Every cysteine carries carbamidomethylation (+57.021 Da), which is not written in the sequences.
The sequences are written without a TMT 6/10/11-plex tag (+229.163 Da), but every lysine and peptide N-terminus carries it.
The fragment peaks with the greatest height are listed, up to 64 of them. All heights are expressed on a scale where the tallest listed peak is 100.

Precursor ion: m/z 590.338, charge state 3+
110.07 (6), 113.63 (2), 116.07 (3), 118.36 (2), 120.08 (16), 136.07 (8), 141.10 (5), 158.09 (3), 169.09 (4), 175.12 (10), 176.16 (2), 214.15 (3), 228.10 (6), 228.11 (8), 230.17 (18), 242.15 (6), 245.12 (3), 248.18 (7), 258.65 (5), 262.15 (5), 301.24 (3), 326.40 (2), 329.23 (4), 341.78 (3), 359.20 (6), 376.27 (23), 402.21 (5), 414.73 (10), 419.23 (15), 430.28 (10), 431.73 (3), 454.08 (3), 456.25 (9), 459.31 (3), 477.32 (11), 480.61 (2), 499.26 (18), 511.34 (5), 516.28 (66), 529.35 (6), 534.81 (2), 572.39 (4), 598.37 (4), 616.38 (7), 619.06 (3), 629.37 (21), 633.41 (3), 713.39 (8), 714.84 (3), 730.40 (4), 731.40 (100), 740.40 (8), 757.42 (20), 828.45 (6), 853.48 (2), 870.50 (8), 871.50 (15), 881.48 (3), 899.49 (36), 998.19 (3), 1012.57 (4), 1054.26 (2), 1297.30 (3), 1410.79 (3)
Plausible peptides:
- VTVSDPALQIPPFR [99%]
Formula: C79[13C]4H134N19[15N]O22 | Explained intensity: 74% | Backbone bonds with an ion: 12 of 13 | From protein: RNA helicase aquarius (Aqr, Q8CFQ3) | Location: 735-748 | Protein's organism: Mus musculus | Stretches of unproven order: P12-F13
Assigned peaks:
731.40 → b5
516.28 → y4
899.49 → b7
629.37 → y5
757.42 → y6
499.26 → y4-NH3
230.17 → whole tag
120.08 → imm(F)
871.50 → a7
419.23 → y3
430.28 → b2
175.12 → y1
740.40 → y6-NH3
870.50 → y7
713.39 → b5-H2O
616.38 → b4
529.35 → b3
828.45 → b6
242.15 → LQ internal
141.10 → PA-CO internal
511.34 → b3-H2O
402.21 → y3-NH3
258.65 → y4 2+
169.09 → PA internal
329.23 → b1
1012.57 → b8
598.37 → b4-H2O
214.15 → LQ-CO internal
301.24 → a1
158.09 → y1-NH3
881.48 → b7-H2O
245.12 → PF internal
853.48 → y7-NH3

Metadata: Sampled organism(s): Mus musculus. Enzyme: trypsin. Instrument: Orbitrap Exploris 240 (fragmentation by HCD).